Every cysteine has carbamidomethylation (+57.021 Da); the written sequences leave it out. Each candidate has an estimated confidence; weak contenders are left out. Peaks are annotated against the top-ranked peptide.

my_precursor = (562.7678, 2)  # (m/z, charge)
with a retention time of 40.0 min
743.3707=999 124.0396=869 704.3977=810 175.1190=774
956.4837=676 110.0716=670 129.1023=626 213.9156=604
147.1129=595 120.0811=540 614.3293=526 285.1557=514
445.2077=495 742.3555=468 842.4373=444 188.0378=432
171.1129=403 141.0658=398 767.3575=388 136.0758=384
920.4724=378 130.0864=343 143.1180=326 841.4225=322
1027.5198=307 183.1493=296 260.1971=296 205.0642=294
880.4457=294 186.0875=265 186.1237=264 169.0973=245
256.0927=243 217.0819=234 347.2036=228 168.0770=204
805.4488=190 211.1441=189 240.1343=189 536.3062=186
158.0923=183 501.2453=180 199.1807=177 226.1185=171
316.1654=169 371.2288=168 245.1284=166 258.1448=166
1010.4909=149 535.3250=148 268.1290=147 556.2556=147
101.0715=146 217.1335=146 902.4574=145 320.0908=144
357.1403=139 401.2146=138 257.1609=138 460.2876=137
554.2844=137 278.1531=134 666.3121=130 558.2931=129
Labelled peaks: 147.11 [y1 +K] | 260.20 [y2 +L] | 536.31 [y4 +FE] | 704.40 [y6 +PA] | 805.45 [y7 +T] | 920.47 [y8 +D] | 205.06 [b2 +GM[Oxidation]] | 320.09 [b3 +D] | 129.10 [y1-H2O] | 130.09 [y1-NH3] | 371.23 [y3-H2O] | 902.46 [y8-H2O] | 141.07 [b2-CH4SO] | 256.09 [b3-CH4SO] | 357.14 [b4-CH4SO] | 120.08 [Imm-F]
Sequence: GM[Oxidation]DTPAFELK - 99%
Modifications: oxidation on M2
Theoretical neutral mass: 1123.5220 Da
Precursor mass error: -0.8 ppm
Share of listed intensity explained: 27%
Cleavages seen: 6 of 9
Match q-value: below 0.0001
Protein: Histidine--tRNA ligase, mitochondrial (HARS2, P49590)
Stretches of unproven order: G1-M2, P5-A6, F7-E8

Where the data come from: Experimental condition: material: SDS-PAGE gel band of immunoprecipitate; treatment: immunoprecipitation with monoclonal antibody; extract: antibody pull-down, in-gel digest. The peptides result from digestion with trypsin. Fragmentation method: HCD.